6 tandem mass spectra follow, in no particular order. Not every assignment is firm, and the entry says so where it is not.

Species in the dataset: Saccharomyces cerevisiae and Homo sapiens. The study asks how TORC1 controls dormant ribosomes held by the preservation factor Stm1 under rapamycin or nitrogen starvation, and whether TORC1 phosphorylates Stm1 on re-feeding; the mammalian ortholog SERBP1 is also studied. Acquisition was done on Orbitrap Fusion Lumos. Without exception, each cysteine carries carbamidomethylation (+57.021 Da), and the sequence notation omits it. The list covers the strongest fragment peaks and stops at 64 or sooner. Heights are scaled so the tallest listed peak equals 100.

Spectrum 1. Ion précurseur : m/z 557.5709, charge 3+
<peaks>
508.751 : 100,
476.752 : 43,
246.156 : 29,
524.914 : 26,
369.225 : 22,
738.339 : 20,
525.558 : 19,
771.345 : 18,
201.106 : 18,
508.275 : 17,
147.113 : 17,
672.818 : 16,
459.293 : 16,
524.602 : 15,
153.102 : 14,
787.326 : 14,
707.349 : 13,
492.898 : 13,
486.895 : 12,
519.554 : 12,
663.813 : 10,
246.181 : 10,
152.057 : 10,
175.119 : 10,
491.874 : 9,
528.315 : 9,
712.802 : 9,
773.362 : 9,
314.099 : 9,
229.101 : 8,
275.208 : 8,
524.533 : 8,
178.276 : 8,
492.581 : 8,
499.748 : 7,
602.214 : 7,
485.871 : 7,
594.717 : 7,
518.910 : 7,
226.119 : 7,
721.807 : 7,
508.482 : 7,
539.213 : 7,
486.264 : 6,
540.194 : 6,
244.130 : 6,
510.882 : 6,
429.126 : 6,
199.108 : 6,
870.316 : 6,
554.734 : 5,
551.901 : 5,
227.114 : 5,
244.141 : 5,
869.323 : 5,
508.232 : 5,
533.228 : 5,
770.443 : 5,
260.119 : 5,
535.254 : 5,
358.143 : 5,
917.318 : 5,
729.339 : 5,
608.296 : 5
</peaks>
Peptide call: PMEEDGEEKS(ph)PSKK
Confidence: secure
PTMs: phosphorylation on S10; Mass error: +0.1 ppm; Order not shown by the fragments: E4-D5, G6-E8, K9-S10, P11-S12
Peaks accounted for:
<peaks>
508.751 : 100 n/a,
476.752 : 43 n/a,
246.156 : 29 n/a,
524.914 : 26 p-H3PO4+++,
369.225 : 22 n/a,
738.339 : 20 y13-H3PO4++,
525.558 : 19 n/a,
771.345 : 18 n/a,
201.106 : 18 a2+,
508.275 : 17 n/a,
147.113 : 17 y1+,
672.818 : 16 y12-H3PO4++,
459.293 : 16 y4+,
524.602 : 15 n/a,
153.102 : 14 n/a,
787.326 : 14 y13++,
707.349 : 13 n/a,
492.898 : 13 n/a,
486.895 : 12 n/a,
519.554 : 12 n/a,
663.813 : 10 n/a,
246.181 : 10 n/a,
152.057 : 10 n/a,
175.119 : 10 n/a,
491.874 : 9 n/a,
528.315 : 9 y5-H3PO4+,
712.802 : 9 y12-H2O++,
773.362 : 9 n/a,
314.099 : 9 n/a,
229.101 : 8 b2+,
275.208 : 8 y2+,
524.533 : 8 n/a,
178.276 : 8 n/a,
492.581 : 8 n/a,
499.748 : 7 n/a,
602.214 : 7 b5+,
485.871 : 7 n/a,
594.717 : 7 n/a,
518.910 : 7 n/a,
226.119 : 7 n/a,
721.807 : 7 y12++,
508.482 : 7 n/a,
539.213 : 7 n/a,
486.264 : 6 y9-H3PO4++,
540.194 : 6 n/a,
244.130 : 6 n/a,
510.882 : 6 n/a,
429.126 : 6 n/a,
199.108 : 6 n/a,
870.316 : 6 n/a,
554.734 : 5 n/a,
551.901 : 5 p-NH3+++,
227.114 : 5 n/a,
244.141 : 5 n/a,
869.323 : 5 n/a,
508.232 : 5 n/a,
533.228 : 5 n/a,
770.443 : 5 n/a,
260.119 : 5 n/a,
535.254 : 5 y9++,
358.143 : 5 b3+,
917.318 : 5 b8+,
729.339 : 5 n/a,
608.296 : 5 n/a
</peaks>

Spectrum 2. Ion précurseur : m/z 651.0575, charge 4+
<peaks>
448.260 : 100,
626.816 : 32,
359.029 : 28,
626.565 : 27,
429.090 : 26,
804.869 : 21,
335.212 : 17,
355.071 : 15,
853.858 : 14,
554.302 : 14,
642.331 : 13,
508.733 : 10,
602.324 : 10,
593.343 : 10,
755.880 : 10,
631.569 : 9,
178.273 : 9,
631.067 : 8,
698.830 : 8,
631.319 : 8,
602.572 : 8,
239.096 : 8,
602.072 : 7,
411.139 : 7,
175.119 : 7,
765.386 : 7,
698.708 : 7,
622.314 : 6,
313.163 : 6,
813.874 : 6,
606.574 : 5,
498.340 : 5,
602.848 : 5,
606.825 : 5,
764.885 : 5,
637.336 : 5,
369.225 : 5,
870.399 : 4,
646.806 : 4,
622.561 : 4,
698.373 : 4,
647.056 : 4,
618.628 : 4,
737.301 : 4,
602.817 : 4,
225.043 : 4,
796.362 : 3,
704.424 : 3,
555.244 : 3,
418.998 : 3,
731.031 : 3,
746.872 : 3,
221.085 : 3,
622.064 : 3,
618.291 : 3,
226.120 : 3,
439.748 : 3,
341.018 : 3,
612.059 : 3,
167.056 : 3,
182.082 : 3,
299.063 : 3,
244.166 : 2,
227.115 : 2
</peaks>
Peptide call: none found

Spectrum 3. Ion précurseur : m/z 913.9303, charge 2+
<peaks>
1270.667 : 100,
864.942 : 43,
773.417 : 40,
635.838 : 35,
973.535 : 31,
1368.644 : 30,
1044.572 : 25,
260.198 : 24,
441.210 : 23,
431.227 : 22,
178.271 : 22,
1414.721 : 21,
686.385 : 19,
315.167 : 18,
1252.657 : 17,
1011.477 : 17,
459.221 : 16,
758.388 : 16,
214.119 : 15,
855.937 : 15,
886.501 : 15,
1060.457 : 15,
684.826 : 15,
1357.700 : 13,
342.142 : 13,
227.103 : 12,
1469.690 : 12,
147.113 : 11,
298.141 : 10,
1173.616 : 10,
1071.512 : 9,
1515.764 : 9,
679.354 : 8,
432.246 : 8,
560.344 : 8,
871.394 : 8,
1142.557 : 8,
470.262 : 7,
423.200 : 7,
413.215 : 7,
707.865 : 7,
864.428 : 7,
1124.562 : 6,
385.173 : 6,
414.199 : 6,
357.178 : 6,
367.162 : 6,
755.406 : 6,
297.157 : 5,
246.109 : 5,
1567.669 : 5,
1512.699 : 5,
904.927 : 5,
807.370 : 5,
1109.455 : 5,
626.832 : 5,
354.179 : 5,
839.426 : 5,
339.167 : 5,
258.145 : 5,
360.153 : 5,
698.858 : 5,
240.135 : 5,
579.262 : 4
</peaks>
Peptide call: GGVTGSPEASISGS(ph)KGDLK
Confidence: probable
Competing matches: GGVTGSPEASIS(ph)GSKGDLK [outside chance]
Positional isomers that this scan does not fully resolve.
PTMs: phosphorylation on S14; Mass error: +0.1 ppm; Order not shown by the fragments: G1-V3, G5-S6, P7-E8, S10-I11, S12-S14, G16-D17
Peaks accounted for, taking the likeliest candidate:
<peaks>
1270.667 : 100 y13-H3PO4+,
864.942 : 43 p-H3PO4++,
773.417 : 40 y8-H3PO4+,
635.838 : 35 y13-H3PO4++,
973.535 : 31 y10-H3PO4+,
1368.644 : 30 y13+,
1044.572 : 25 y11-H3PO4+,
260.198 : 24 y2+,
441.210 : 23 b6-H2O+,
431.227 : 22 a6+,
178.271 : 22 n/a,
1414.721 : 21 y15-H3PO4+,
686.385 : 19 y7-H3PO4+,
315.167 : 18 b4+,
1252.657 : 17 n/a,
1011.477 : 17 n/a,
459.221 : 16 b6+,
758.388 : 16 y16-H3PO4++,
214.119 : 15 b3+,
855.937 : 15 n/a,
886.501 : 15 y9-H3PO4+,
1060.457 : 15 n/a,
684.826 : 15 y13++,
1357.700 : 13 y14-H3PO4+,
342.142 : 13 n/a,
227.103 : 12 int. PE,
1469.690 : 12 b17-H3PO4+,
147.113 : 11 y1+,
298.141 : 10 int. PEA,
1173.616 : 10 y12-H3PO4+,
1071.512 : 9 y10+,
1515.764 : 9 y16-H3PO4+,
679.354 : 8 y14-H3PO4++,
432.246 : 8 y4+,
560.344 : 8 y5+,
871.394 : 8 y8+,
1142.557 : 8 y11+,
470.262 : 7 n/a,
423.200 : 7 n/a,
413.215 : 7 n/a,
707.865 : 7 y15-H3PO4++,
864.428 : 7 n/a,
1124.562 : 6 n/a,
385.173 : 6 int. SPEA,
414.199 : 6 n/a,
357.178 : 6 n/a,
367.162 : 6 n/a,
755.406 : 6 n/a,
297.157 : 5 b4-H2O+,
246.109 : 5 int. TGS,
1567.669 : 5 b17+,
1512.699 : 5 y15+,
904.927 : 5 p-H2O++,
807.370 : 5 y16++,
1109.455 : 5 n/a,
626.832 : 5 n/a,
354.179 : 5 b5-H2O+,
839.426 : 5 n/a,
339.167 : 5 n/a,
258.145 : 5 int. GVT,
360.153 : 5 n/a,
698.858 : 5 n/a,
240.135 : 5 int. GVT-H2O,
579.262 : 4 n/a
</peaks>

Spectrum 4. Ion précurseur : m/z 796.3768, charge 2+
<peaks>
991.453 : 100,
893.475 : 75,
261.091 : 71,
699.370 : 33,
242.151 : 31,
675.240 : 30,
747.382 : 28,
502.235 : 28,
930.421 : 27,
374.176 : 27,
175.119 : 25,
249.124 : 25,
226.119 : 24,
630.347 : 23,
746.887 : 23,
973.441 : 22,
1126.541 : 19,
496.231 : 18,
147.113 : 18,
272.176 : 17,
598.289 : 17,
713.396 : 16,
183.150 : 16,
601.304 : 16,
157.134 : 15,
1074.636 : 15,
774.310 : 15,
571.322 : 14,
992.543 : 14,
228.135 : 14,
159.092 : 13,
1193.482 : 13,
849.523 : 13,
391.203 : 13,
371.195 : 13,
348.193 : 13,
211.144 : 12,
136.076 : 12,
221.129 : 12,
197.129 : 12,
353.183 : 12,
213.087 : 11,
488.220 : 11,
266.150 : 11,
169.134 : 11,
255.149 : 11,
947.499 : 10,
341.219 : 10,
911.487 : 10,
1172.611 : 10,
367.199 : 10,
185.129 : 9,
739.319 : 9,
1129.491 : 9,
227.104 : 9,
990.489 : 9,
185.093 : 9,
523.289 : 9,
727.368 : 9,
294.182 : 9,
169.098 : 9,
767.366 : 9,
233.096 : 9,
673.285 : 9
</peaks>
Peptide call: MEIQVPPS(ph)PTDVAK
Confidence: secure
PTMs: phosphorylation on S8; Mass error: +1.6 ppm; Order not shown by the fragments: M1-E2, P6-S8, P9-A13
Peaks accounted for:
<peaks>
991.453 : 100 y9+,
893.475 : 75 y9-H3PO4+,
261.091 : 71 b2+,
699.370 : 33 y7-H3PO4+,
242.151 : 31 int. IQ,
675.240 : 30 int. PPS(ph)PTD,
747.382 : 28 n/a,
502.235 : 28 b4+,
930.421 : 27 n/a,
374.176 : 27 b3+,
175.119 : 25 n/a,
249.124 : 25 n/a,
226.119 : 24 n/a,
630.347 : 23 y6+,
746.887 : 23 n/a,
973.441 : 22 y9-H2O+,
1126.541 : 19 n/a,
496.231 : 18 y9++,
147.113 : 18 y1+,
272.176 : 17 n/a,
598.289 : 17 n/a,
713.396 : 16 n/a,
183.150 : 16 n/a,
601.304 : 16 b5+,
157.134 : 15 n/a,
1074.636 : 15 n/a,
774.310 : 15 n/a,
571.322 : 14 n/a,
992.543 : 14 y10-H3PO4+,
228.135 : 14 int. QV,
159.092 : 13 n/a,
1193.482 : 13 n/a,
849.523 : 13 n/a,
391.203 : 13 n/a,
371.195 : 13 int. EIQ,
348.193 : 13 n/a,
211.144 : 12 n/a,
136.076 : 12 n/a,
221.129 : 12 n/a,
197.129 : 12 int. VP,
353.183 : 12 int. EIQ-H2O,
213.087 : 11 n/a,
488.220 : 11 n/a,
266.150 : 11 n/a,
169.134 : 11 int. VP-CO,
255.149 : 11 n/a,
947.499 : 10 n/a,
341.219 : 10 int. IQV,
911.487 : 10 n/a,
1172.611 : 10 n/a,
367.199 : 10 n/a,
185.129 : 9 n/a,
739.319 : 9 n/a,
1129.491 : 9 n/a,
227.104 : 9 n/a,
990.489 : 9 n/a,
185.093 : 9 n/a,
523.289 : 9 n/a,
727.368 : 9 n/a,
294.182 : 9 int. VPP,
169.098 : 9 n/a,
767.366 : 9 n/a,
233.096 : 9 a2+,
673.285 : 9 n/a
</peaks>

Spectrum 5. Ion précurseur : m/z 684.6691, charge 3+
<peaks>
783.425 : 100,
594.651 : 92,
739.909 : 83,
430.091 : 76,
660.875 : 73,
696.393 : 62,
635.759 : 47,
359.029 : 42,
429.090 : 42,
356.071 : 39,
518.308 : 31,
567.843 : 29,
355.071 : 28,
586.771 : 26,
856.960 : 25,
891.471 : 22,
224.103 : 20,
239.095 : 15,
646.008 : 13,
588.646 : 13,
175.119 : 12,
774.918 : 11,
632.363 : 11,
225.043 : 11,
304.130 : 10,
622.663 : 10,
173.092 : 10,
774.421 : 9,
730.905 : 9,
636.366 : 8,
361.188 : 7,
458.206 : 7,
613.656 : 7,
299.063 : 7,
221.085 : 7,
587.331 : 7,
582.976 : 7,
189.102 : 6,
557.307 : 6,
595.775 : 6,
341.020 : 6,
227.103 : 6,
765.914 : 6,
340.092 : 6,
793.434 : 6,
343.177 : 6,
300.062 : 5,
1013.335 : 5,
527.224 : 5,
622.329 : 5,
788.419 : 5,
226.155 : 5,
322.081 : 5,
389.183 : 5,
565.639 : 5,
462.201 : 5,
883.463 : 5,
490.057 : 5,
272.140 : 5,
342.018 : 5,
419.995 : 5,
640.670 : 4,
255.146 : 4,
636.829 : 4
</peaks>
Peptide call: ATS(ph)FSSAGEVPKPRPPSTR
Confidence: secure
PTMs: phosphorylation on S3; Mass error: +0.9 ppm; Order not shown by the fragments: A1-T2, P11-R14, P15-T18
Peaks accounted for:
<peaks>
783.425 : 100 y15++,
594.651 : 92 n/a,
739.909 : 83 y14++,
430.091 : 76 n/a,
660.875 : 73 y12++,
696.393 : 62 y13++,
635.759 : 47 n/a,
359.029 : 42 n/a,
429.090 : 42 n/a,
356.071 : 39 n/a,
518.308 : 31 y9++,
567.843 : 29 y10++,
355.071 : 28 n/a,
586.771 : 26 n/a,
856.960 : 25 y16++,
891.471 : 22 y17-H3PO4++,
224.103 : 20 n/a,
239.095 : 15 n/a,
646.008 : 13 n/a,
588.646 : 13 n/a,
175.119 : 12 y1+,
774.918 : 11 y15-NH3++,
632.363 : 11 y11++,
225.043 : 11 n/a,
304.130 : 10 n/a,
622.663 : 10 n/a,
173.092 : 10 b2+,
774.421 : 9 y15-H2O++,
730.905 : 9 y14-H2O++,
636.366 : 8 n/a,
361.188 : 7 n/a,
458.206 : 7 n/a,
613.656 : 7 n/a,
299.063 : 7 n/a,
221.085 : 7 n/a,
587.331 : 7 n/a,
582.976 : 7 n/a,
189.102 : 6 n/a,
557.307 : 6 y5+,
595.775 : 6 n/a,
341.020 : 6 n/a,
227.103 : 6 n/a,
765.914 : 6 n/a,
340.092 : 6 b3+,
793.434 : 6 y7-NH3+,
343.177 : 6 n/a,
300.062 : 5 n/a,
1013.335 : 5 n/a,
527.224 : 5 n/a,
622.329 : 5 n/a,
788.419 : 5 n/a,
226.155 : 5 int. PK,
322.081 : 5 b3-H2O+,
389.183 : 5 b4-H3PO4+,
565.639 : 5 n/a,
462.201 : 5 n/a,
883.463 : 5 n/a,
490.057 : 5 n/a,
272.140 : 5 n/a,
342.018 : 5 n/a,
419.995 : 5 n/a,
640.670 : 4 n/a,
255.146 : 4 n/a,
636.829 : 4 n/a
</peaks>

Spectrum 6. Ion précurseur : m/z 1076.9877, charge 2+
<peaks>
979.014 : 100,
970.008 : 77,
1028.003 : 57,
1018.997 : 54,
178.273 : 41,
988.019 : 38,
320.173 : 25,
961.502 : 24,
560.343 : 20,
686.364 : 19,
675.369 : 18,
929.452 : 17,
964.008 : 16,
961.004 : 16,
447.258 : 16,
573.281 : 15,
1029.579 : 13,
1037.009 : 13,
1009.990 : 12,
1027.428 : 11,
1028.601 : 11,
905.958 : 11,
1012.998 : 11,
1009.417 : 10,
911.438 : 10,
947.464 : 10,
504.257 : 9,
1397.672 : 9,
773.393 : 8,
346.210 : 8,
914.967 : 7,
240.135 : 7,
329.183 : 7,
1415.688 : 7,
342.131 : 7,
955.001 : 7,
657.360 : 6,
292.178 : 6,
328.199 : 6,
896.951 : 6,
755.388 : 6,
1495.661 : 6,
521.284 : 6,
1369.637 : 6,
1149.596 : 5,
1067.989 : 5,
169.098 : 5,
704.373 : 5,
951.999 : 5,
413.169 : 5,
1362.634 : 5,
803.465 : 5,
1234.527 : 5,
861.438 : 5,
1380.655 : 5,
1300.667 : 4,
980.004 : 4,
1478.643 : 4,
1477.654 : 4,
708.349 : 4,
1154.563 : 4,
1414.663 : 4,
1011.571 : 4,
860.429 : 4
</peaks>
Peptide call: RYPSSIS(ph)SS(ph)PQKDLTQAK
Confidence: outside chance
Competing matches: RYPSS(ph)ISSS(ph)PQKDLTQAK [outside chance]; RYPSSISS(ph)S(ph)PQKDLTQAK [outside chance]
Positional isomers that this scan does not fully resolve.
Peaks accounted for, taking the likeliest candidate:
<peaks>
979.014 : 100 n/a,
970.008 : 77 n/a,
1028.003 : 57 p-H3PO4++,
1018.997 : 54 n/a,
178.273 : 41 n/a,
988.019 : 38 n/a,
320.173 : 25 b2+,
961.502 : 24 n/a,
560.343 : 20 y5+,
686.364 : 19 b6-H2O+,
675.369 : 18 y6+,
929.452 : 17 n/a,
964.008 : 16 n/a,
961.004 : 16 n/a,
447.258 : 16 y4+,
573.281 : 15 b5-H2O+,
1029.579 : 13 n/a,
1037.009 : 13 n/a,
1009.990 : 12 n/a,
1027.428 : 11 b9-H3PO4+,
1028.601 : 11 n/a,
905.958 : 11 n/a,
1012.998 : 11 n/a,
1009.417 : 10 n/a,
911.438 : 10 n/a,
947.464 : 10 n/a,
504.257 : 9 b4+,
1397.672 : 9 n/a,
773.393 : 8 b7-H3PO4+,
346.210 : 8 y3+,
914.967 : 7 n/a,
240.135 : 7 n/a,
329.183 : 7 y3-NH3+,
1415.688 : 7 n/a,
342.131 : 7 n/a,
955.001 : 7 n/a,
657.360 : 6 y6-H2O+,
292.178 : 6 a2+,
328.199 : 6 y3-H2O+,
896.951 : 6 n/a,
755.388 : 6 n/a,
1495.661 : 6 b13-H3PO4+,
521.284 : 6 n/a,
1369.637 : 6 n/a,
1149.596 : 5 n/a,
1067.989 : 5 p-H2O++,
169.098 : 5 n/a,
704.373 : 5 b6+,
951.999 : 5 n/a,
413.169 : 5 n/a,
1362.634 : 5 n/a,
803.465 : 5 y7+,
1234.527 : 5 n/a,
861.438 : 5 n/a,
1380.655 : 5 n/a,
1300.667 : 4 n/a,
980.004 : 4 n/a,
1478.643 : 4 n/a,
1477.654 : 4 n/a,
708.349 : 4 n/a,
1154.563 : 4 n/a,
1414.663 : 4 n/a,
1011.571 : 4 n/a,
860.429 : 4 b8-H3PO4+
</peaks>